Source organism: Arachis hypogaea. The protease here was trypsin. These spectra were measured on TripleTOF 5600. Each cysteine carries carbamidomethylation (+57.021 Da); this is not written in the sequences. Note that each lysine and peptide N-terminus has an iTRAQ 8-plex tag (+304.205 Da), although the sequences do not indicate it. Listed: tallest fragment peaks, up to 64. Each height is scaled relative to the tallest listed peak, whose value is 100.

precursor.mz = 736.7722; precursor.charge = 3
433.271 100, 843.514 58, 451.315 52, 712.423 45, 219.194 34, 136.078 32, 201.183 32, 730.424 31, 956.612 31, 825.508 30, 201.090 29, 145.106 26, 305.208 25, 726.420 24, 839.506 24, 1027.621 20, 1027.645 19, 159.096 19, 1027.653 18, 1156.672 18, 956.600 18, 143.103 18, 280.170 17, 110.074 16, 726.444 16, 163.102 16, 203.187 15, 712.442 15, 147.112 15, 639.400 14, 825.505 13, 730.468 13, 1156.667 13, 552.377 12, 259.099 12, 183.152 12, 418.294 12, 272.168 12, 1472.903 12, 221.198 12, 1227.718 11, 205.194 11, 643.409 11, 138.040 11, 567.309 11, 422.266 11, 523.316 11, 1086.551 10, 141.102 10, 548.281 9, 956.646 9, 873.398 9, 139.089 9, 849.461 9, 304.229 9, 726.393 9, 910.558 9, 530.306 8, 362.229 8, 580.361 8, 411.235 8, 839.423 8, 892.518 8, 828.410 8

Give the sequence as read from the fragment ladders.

The precursor m/z of 736.7722 at charge 3+ translates to a neutral mass of 2207.295 Da.

y ladder as read from the C-terminus, with water plus a proton (19.018) as the base:
y1 451.315: +432.297 = K(+304.21)
y2 552.377: +101.062 = T
y3 639.400: +87.023 = S
y4 726.420: +87.020 = S
y5 839.506: +113.086 = L/I
y6 910.558: +71.052 = A
Between the last y ion and the whole peptide (MH+): 1297.74 = a gap that this step does not resolve

b series, read from the N-terminus, beginning at a proton (1.007):
b1 433.271: +432.264 = Q with the terminal +304.21
b3 643.409: +210.138 = a gap (could be L/I + P, in either order)
b5 843.514: +200.105 = a gap (could be L/I + S, or T + V, in either order)
b6 956.612: +113.098 = L/I
b7 1027.645: +71.033 = A
b8 1156.672: +129.027 = E
b9 1227.718: +71.046 = A

Given the precursor mass, the b ion at 1227.718 and the y ion at 910.558 break bonds that are 71.03 apart: A

Partial sequence: Q(210.138 Da)(200.105 Da)LAEAAALSSTK. L is written for L/I.

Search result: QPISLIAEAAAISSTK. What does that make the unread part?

210.138: PI, 210.137 by calculation
200.105: SL, 200.116 by calculation
Total: 2207.299 Da calculated, 2207.295 Da from the precursor.

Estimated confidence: 99%
Matched peaks:
| m/z | ion |
|---|---|
| 433.271 | b1+ |
| 451.315 | y1+ |
| 552.377 | y2+ |
| 639.400 | y3+ |
| 643.409 | b3+ |
| 712.423 | b4-H2O+ |
| 726.420 | y4+ |
| 825.508 | b5-H2O+ |
| 839.506 | y5+ |
| 843.514 | b5+ |
| 910.558 | y6+ |
| 956.612 | b6+ |
| 1027.645 | b7+ |
| 1156.672 | b8+ |
| 1227.718 | b9+ |